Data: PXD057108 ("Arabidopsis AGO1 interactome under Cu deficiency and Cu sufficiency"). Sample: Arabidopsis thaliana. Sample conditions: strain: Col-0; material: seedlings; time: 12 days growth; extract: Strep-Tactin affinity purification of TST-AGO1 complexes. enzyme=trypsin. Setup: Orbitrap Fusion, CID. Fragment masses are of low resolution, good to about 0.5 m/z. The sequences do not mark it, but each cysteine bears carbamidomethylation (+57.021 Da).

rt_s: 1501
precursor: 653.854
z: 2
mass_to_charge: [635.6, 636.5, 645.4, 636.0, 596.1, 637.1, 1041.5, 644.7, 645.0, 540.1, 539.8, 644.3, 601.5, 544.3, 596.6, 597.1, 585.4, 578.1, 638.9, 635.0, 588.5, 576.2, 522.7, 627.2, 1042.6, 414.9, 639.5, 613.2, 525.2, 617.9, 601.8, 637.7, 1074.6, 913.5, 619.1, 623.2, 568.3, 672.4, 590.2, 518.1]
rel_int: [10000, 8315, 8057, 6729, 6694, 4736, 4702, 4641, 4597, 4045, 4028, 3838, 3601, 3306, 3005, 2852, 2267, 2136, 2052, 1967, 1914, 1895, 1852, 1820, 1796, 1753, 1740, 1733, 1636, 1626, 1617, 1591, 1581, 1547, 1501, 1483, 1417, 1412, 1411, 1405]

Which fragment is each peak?
544.3  y4
585.4  y9 2+
644.7  prec-H2O 2+
672.4  y5
913.5  y7
1041.5  y8
1042.6  y8 isotope

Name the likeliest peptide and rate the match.
HQQQLQQQLR
Confidence: very high, 99%
Other candidates: none found

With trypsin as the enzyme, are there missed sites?
Zero missed sites.

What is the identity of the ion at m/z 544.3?
The peak at m/z 544.3 belongs to y4, i.e. the last 4 residues (QQLR), charge 1+.

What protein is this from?
(thale cress) hypothetical protein (AT9943_LOCUS23146, A0A7G2FJ62), residues 532 to 541 (not unique: other genes encoding it, 4).